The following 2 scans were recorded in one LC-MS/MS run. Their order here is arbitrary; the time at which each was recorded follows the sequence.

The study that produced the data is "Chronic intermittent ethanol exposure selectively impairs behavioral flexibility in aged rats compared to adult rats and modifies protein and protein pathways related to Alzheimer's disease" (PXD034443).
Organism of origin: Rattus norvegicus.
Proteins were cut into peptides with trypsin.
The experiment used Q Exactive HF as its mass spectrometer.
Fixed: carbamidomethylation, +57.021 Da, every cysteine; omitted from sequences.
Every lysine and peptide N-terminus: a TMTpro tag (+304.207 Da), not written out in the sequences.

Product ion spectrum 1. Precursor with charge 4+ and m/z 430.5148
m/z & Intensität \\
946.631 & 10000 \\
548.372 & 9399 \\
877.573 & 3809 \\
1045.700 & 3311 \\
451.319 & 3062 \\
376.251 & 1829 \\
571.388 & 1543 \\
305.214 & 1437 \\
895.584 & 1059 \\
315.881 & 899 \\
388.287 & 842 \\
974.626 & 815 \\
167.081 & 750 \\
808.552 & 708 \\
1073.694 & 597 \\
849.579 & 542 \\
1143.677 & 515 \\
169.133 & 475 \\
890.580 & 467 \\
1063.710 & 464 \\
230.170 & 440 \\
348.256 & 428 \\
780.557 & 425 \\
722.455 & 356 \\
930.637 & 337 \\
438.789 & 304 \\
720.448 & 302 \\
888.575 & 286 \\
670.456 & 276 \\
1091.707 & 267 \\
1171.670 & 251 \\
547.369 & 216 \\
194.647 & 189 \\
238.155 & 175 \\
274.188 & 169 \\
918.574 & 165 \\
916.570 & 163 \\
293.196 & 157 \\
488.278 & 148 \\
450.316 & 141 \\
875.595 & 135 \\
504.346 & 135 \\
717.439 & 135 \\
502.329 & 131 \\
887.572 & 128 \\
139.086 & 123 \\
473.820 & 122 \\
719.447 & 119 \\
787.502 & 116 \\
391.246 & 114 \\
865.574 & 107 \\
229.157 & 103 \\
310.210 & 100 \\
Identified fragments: 548.372 = y2, 877.573 = b3-98, 451.319 = y1, 376.251 = b1, 305.214 = intact tag, 974.626 = b4-98, 808.552 = b2, 1073.694 = b5-98, 1143.677 = a5, 348.256 = a1, 780.557 = a2, 1171.670 = b5, 488.278 = b3(2+)
Proposed peptide: AKS(+79.97)PVPK (prob. 0.99)
tR = 53.3 min

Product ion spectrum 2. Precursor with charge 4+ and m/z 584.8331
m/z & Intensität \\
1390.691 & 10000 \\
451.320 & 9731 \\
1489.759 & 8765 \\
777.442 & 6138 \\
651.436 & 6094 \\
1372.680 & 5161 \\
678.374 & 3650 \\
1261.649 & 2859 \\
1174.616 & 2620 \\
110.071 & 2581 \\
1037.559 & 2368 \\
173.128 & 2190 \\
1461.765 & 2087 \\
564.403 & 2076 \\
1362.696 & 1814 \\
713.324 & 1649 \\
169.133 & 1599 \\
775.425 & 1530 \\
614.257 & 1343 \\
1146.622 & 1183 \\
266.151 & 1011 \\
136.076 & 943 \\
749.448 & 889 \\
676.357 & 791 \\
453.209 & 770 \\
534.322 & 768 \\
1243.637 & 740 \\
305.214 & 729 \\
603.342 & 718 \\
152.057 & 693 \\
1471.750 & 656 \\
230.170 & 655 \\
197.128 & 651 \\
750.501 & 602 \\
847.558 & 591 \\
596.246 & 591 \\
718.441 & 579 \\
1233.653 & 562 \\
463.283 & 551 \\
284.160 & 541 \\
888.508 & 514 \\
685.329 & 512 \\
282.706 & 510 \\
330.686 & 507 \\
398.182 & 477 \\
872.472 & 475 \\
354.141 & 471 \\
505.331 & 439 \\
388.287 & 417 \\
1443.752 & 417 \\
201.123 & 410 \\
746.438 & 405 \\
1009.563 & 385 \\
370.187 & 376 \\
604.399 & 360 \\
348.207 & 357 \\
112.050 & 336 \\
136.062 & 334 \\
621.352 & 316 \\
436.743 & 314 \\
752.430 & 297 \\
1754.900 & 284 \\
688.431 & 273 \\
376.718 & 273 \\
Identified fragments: 1390.691 = b11, 451.320 = y1, 1489.759 = b12, 777.442 = b6, 651.436 = y3, 1372.680 = b11-18, 678.374 = b5, 1261.649 = b10, 1174.616 = b9, 110.071 = imm(H), 1037.559 = b8, 173.128 = internal-SL-28, 1461.765 = a12, 564.403 = y2, 1362.696 = a11, 713.324 = internal-PYHSEV, 169.133 = internal-VP-28, 614.257 = internal-PYHSE, 1146.622 = a9, 266.151 = internal-PVS-18, 136.076 = imm(Y), 749.448 = a6, 453.209 = internal-HSEV, 534.322 = b3, 1243.637 = b10-18, 305.214 = intact tag, 603.342 = b4-18, 1471.750 = b12-18, 197.128 = internal-VP, 750.501 = y4, 847.558 = y5, 1233.653 = a10, 463.283 = b2, 284.160 = internal-PVS, 282.706 = y2(2+), 398.182 = internal-PYH, 354.141 = internal-HSE, 201.123 = internal-SL, 1009.563 = a8, 621.352 = b4, 1754.900 = b15-18
Proposed peptide: SAASGVPYHSEVPVSLK (prob. 0.99)
tR = 77.7 min